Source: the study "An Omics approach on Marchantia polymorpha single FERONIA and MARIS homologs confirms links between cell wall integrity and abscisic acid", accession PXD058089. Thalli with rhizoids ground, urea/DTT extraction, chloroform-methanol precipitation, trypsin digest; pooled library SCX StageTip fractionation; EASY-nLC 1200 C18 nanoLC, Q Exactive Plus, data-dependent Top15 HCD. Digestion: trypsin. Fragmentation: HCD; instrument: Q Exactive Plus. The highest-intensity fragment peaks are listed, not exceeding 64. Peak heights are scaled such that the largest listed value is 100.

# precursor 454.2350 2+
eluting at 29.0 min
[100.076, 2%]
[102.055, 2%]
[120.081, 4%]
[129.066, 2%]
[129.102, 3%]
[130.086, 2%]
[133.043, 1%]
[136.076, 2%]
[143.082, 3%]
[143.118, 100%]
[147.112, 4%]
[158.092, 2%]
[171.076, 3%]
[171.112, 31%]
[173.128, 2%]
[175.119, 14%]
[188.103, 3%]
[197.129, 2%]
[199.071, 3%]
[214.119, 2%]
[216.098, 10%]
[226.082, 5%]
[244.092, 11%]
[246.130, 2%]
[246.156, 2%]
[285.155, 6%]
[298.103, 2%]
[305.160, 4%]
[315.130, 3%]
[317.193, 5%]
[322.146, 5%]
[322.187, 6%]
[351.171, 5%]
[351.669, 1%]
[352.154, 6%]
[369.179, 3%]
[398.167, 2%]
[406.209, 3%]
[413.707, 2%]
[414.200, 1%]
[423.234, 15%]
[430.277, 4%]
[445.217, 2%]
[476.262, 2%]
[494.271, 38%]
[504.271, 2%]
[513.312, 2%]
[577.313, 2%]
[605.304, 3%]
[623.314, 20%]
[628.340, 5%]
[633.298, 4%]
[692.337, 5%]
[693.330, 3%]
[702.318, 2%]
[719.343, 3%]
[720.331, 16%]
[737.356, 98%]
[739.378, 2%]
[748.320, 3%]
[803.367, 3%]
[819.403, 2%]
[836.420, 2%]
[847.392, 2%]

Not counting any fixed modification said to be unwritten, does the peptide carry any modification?
No, there is none to report.

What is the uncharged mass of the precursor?
Computed: 906.455 Da. Method: (m/z − 1.00728) × 2.

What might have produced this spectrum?
- AVNEATFR (99%)

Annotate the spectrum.
Imm-E 102.055, Imm-F 120.081, a2 143.118, y1-NH3 158.092, b2 171.112, y1 175.119, internal-VN 214.119, internal-NE-CO 216.098, internal-NE-H2O 226.082, internal-NE 244.092, b3 285.155, y2-NH3 305.160, internal-NEA 315.130, y2 322.187, y6^2 369.179, y3-NH3 406.209, b4 414.200, y3 423.234, y4-H2O 476.262, y4 494.271, y5-H2O 605.304, y5 623.314, y6-H2O 719.343, y6-NH3 720.331, y6 737.356, y7-NH3 819.403, y7 836.420

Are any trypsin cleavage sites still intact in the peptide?
Zero missed sites.